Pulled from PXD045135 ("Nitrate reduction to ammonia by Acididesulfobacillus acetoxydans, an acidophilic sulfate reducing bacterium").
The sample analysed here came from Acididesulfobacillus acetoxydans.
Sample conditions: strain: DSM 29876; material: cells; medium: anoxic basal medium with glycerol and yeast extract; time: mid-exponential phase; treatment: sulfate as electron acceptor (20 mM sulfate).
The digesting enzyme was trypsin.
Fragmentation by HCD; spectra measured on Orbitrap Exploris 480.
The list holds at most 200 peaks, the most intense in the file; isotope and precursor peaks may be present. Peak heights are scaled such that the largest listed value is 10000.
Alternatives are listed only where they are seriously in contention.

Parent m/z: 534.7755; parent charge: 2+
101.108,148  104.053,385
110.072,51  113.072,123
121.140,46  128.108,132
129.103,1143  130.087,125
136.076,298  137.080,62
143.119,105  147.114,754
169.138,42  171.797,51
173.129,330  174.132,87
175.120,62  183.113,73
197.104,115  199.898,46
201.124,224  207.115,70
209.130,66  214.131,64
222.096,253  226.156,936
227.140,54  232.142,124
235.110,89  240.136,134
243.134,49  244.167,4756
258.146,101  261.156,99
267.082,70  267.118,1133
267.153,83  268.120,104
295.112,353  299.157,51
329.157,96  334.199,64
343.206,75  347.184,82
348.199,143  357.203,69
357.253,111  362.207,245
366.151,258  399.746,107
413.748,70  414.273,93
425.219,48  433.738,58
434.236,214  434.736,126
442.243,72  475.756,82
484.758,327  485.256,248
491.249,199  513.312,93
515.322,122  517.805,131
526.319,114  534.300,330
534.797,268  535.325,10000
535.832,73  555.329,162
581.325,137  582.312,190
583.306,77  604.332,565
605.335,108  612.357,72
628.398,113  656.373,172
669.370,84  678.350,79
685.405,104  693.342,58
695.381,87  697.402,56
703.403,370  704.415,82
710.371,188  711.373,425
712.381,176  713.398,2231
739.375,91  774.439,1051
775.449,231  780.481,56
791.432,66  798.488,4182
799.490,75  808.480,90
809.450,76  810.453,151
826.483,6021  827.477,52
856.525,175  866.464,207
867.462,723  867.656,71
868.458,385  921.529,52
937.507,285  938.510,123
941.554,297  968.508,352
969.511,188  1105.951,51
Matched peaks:
147.11: y1+
261.16: y3+
362.21: y4+
491.25: y5+
604.33: y6+
703.40: y7+
774.44: y8+
937.51: y9+
295.11: b2+
366.15: b3+
129.10: y1-H2O+
130.09: y1-NH3+
267.12: a2+
101.11: imm. K
104.05: imm. M
136.08: imm. Y
137.08: imm. Y isotope
268.12: a2+ isotope
605.34: y6+ isotope
938.51: y9+ isotope
Leading candidate: MYAVIETGGK
Confidence: 0.99
Other contenders: none close
Elemental formula: C47H77N11O15S; Calculated mass: 1067.5321 Da; Mass error: +4.0 ppm; Intensity explained: 16%; Bond coverage: 8 of 9; Protein's organism: Acididesulfobacillus acetoxydans; Stretches of unproven order: none
Probable second peptide in the scan: GRDLLTGLPK (2+), giving b2+ 214.13, y2+ 244.17, b3+ 329.16, y3+ 357.25, y4+ 414.27, b4+ 442.24, y5+ 515.32, b5+ 555.33, b6+ 656.37, b7+ 713.40, b8+ 826.48